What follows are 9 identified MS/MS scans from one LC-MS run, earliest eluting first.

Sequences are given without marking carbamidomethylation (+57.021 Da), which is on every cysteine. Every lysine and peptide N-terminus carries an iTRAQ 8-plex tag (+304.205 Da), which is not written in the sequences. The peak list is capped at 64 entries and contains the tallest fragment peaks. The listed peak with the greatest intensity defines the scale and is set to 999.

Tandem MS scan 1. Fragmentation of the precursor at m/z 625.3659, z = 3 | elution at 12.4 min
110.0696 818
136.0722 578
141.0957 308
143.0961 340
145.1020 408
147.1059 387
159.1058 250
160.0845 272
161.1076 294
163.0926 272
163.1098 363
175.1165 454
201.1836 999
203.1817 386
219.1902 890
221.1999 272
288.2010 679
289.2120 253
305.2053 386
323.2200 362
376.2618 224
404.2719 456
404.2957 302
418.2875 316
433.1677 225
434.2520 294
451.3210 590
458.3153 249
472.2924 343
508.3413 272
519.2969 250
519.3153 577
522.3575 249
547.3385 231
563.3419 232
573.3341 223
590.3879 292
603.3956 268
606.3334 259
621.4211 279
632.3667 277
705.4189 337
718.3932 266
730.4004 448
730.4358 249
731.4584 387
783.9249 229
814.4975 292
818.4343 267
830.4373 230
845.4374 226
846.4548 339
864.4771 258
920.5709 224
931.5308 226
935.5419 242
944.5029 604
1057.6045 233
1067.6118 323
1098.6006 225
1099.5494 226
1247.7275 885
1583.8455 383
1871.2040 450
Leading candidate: EIVDGIHGQVAK (prob. 90%)
Explained intensity: 14% | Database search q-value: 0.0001
Explained peaks: 110.0696: Imm-H, 434.2520: b1+, 451.3210: y1+, 472.2924: y6++, 522.3575: y2+, 547.3385: b2+, 606.3334: y9-NH3++, 621.4211: y3+, 931.5308: b6+

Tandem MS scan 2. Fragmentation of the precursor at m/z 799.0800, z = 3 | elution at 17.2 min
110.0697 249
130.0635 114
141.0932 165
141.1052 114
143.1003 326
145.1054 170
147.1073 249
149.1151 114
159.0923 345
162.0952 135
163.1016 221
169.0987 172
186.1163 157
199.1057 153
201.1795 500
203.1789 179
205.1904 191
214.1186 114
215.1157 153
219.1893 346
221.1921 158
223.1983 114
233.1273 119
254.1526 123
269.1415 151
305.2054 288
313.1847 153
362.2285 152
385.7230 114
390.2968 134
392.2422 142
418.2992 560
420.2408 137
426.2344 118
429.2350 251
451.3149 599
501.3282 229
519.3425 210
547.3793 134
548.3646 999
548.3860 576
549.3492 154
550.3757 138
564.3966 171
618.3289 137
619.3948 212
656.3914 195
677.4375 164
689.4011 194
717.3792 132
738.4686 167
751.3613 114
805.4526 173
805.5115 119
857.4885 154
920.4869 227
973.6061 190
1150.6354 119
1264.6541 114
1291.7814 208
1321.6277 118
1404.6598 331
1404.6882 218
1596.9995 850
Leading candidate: LTHNSYEDGTPAWAPK (prob. 99%)
Explained intensity: 35% | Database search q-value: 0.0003
Explained peaks: 110.0697: Imm-H, 159.0923: Imm-W, 385.7230: b4++, 390.2968: a1+, 418.2992: b1+, 420.2408: b5-H2O++, 429.2350: b5++, 451.3149: y1+, 501.3282: b2-H2O+, 519.3425: b2+, 548.3646: y2+, 619.3948: y3+, 656.3914: b3+, 751.3613: b11-H2O++, 857.4885: b5+, 1321.6277: b9+, 1404.6598: b10-H2O+

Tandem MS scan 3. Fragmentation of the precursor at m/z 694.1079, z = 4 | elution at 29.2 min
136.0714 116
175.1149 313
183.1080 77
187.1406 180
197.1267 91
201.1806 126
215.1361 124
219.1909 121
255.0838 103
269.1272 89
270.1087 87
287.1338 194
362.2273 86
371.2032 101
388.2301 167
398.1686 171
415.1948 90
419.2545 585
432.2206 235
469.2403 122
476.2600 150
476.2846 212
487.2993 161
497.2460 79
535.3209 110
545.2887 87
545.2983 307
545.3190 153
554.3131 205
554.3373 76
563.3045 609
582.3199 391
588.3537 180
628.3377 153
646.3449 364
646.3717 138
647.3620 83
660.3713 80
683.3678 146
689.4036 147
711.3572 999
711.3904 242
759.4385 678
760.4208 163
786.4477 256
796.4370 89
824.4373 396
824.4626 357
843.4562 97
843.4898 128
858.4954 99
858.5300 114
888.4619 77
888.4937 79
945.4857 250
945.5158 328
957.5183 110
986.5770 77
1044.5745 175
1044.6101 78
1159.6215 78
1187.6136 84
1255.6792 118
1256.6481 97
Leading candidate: GNSPVEGVVTLTQDDNGPTTVNVR (prob. 99%)
Explained intensity: 32% | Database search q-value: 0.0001
Explained peaks: 269.1272: int(NGP), 362.2273: b1+, 371.2032: y3-NH3+, 388.2301: y3+, 476.2846: b2+, 487.2993: y4+, 535.3209: a3+, 545.2983: b3-H2O+, 563.3045: b3+, 588.3537: y5+, 660.3713: b4+, 689.4036: y6+, 759.4385: b5+, 786.4477: y7+, 843.4562: y8+, 888.4619: b6+, 945.4857: b7+, 957.5183: y9+, 1044.5745: b8+

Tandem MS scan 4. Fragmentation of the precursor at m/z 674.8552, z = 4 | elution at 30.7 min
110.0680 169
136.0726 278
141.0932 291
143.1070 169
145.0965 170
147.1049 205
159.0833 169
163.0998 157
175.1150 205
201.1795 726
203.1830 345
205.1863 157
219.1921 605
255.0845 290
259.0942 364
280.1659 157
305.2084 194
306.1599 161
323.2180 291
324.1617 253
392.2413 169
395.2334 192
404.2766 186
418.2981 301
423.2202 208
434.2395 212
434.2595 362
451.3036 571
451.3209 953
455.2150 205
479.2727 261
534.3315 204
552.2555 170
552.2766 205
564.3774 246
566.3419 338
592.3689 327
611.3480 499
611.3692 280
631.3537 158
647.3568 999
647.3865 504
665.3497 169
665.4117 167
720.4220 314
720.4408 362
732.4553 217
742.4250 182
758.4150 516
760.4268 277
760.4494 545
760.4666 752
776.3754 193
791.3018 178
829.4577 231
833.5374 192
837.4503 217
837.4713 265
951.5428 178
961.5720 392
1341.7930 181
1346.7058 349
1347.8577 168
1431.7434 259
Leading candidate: EVNLPPEVEIGSGNQAFCK (prob. 90%)
Explained intensity: 26% | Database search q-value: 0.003
Explained peaks: 423.2202: int(PPEV), 434.2595: b1+, 451.3209: y1+, 455.2150: int(PEVE), 611.3480: y2+, 647.3568: b3+, 665.3497: int(PPEVEI), 732.4553: a4+, 758.4150: y3+, 760.4494: b4+, 829.4577: y4+

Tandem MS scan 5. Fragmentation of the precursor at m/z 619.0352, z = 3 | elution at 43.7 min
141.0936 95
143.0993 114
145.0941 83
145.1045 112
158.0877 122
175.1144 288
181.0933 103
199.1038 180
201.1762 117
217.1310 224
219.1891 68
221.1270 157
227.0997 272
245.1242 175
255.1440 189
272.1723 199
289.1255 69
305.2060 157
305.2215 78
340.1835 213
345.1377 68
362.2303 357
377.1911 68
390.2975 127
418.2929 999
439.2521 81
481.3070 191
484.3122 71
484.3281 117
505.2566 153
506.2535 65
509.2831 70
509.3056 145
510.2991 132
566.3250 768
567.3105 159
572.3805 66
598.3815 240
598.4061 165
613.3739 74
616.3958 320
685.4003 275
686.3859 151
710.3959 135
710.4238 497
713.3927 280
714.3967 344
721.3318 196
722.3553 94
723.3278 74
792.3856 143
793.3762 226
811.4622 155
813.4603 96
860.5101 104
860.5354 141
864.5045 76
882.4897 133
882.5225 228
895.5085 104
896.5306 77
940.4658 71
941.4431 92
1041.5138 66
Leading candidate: IPTPFIATPELVPR (prob. 99%)
Explained intensity: 33% | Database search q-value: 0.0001
Explained peaks: 255.1440: y2-NH3+, 272.1723: y2+, 340.1835: int(PEL), 390.2975: a1+, 418.2929: b1+, 439.2521: int(PELV), 484.3281: y4+, 598.3815: b3-H2O+, 613.3739: y5+, 616.3958: b3+, 710.3959: y13-H2O++, 710.4238: y6+, 811.4622: y7+, 860.5101: b5+, 864.5045: y8-H2O+, 882.4897: y8+
Apparently also in the isolation window: GFGFVTFASEQAMR/3 at m/z 617.98, with 505.2566: y4+, 566.3250: b3+, 713.3927: b4+, 721.3318: y6+

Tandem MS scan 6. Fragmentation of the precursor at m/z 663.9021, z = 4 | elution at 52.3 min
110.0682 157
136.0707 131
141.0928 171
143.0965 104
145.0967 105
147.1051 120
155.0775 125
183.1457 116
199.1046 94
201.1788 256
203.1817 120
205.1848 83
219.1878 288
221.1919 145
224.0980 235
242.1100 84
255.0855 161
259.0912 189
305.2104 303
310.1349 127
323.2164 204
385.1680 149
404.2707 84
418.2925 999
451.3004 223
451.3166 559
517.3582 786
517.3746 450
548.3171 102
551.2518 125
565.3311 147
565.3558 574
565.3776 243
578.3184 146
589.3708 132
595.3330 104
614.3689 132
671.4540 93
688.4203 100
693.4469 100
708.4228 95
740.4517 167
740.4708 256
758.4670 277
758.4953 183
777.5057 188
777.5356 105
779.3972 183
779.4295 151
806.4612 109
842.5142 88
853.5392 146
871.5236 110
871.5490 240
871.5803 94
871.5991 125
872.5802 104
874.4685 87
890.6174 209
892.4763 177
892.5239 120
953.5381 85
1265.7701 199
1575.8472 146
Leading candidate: IVPGSLPSPTEGPIILLVNK (prob. 90%)
Explained intensity: 37% | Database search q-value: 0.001
Explained peaks: 242.1100: int(PGS), 305.2104: tag ion, 385.1680: int(PTEG), 418.2925: b1+, 451.3166: y1+, 517.3582: b2+, 565.3558: y2+, 740.4517: b5-H2O+, 758.4670: b5+, 777.5057: y4+, 853.5392: b6-H2O+, 871.5490: b6+

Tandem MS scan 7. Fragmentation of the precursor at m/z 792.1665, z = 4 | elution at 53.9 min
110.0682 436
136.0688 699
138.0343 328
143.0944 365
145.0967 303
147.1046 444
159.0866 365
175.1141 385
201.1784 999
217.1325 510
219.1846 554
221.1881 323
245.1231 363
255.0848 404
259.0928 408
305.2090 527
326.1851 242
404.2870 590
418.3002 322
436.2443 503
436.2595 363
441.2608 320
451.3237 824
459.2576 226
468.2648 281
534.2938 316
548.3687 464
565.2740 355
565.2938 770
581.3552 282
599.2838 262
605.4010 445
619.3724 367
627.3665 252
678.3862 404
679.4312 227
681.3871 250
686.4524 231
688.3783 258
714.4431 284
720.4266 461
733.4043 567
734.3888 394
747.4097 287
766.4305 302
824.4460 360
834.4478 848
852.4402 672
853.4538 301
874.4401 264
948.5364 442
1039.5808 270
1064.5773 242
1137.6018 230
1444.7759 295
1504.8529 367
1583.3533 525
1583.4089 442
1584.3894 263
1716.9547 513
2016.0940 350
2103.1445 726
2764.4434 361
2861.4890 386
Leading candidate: VTNLSEDTREPDLLELFRPFGAVSR (prob. 90%)
Explained intensity: 17% | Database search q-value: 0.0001
Explained peaks: 245.1231: y2-NH3+, 404.2870: b1+, 619.3724: b3+, 714.4431: b4-H2O+, 733.4043: y7+, 948.5364: b6+, 1583.3533: precursor++, 1716.9547: y15+, 2103.1445: y18+

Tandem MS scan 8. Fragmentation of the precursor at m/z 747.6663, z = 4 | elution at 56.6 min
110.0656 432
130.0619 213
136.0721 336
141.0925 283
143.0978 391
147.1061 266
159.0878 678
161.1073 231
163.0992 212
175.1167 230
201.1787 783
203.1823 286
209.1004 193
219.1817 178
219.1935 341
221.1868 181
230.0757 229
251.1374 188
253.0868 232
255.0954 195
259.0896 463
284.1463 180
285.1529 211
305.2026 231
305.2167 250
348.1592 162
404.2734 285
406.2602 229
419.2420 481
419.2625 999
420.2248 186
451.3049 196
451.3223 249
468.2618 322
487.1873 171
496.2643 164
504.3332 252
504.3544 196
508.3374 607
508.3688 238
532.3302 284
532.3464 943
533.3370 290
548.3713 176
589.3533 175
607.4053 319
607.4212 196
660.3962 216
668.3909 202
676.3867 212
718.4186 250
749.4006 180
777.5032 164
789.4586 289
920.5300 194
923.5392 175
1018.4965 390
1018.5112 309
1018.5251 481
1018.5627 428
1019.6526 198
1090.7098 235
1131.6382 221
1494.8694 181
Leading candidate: NIWANDLAGSLSTLHALEGIVGK (prob. 90%)
Explained intensity: 26% | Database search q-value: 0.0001
Explained peaks: 419.2625: b1+, 451.3223: y1+, 504.3544: a2+, 508.3374: y2+, 532.3464: b2+, 607.4053: y3+, 718.4186: b3+, 777.5032: y5+, 789.4586: b4+, 920.5300: y16-NH3++, 1018.5251: b6+, 1019.6526: y7+

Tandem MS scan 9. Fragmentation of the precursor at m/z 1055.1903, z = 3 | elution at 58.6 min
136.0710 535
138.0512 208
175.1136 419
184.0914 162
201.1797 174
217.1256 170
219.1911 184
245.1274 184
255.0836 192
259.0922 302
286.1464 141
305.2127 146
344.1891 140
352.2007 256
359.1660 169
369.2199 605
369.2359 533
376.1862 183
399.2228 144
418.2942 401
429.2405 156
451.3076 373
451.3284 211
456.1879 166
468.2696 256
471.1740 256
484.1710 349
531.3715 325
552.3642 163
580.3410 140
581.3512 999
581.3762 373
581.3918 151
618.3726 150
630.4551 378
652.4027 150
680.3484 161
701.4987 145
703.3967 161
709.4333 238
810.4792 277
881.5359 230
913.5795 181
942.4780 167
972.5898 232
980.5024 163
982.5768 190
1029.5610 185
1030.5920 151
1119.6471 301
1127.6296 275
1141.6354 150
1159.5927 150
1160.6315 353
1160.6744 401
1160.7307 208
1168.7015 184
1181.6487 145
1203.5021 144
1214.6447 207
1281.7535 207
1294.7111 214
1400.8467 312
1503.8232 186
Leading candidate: YIPSNTFSYYDQVLDATATLGAVPPR (prob. 90%)
Explained intensity: 23% | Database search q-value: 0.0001
Explained peaks: 305.2127: tag ion, 352.2007: y3-NH3+, 369.2199: y3+, 399.2228: int(VLDA), 468.2696: b1+, 581.3512: b2+, 709.4333: y7+, 810.4792: y8+, 881.5359: y9+, 982.5768: y10+, 1214.6447: b8+

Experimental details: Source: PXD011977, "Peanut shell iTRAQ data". Sample source (organism): Arachis hypogaea. Experimental condition: run type: fraction series; material: shell; extract: high-pH reversed-phase peptide fraction; itraq channels: mixed treatment conditions. Proteolytic enzyme: trypsin. Mass spectrometer used: TripleTOF 5600.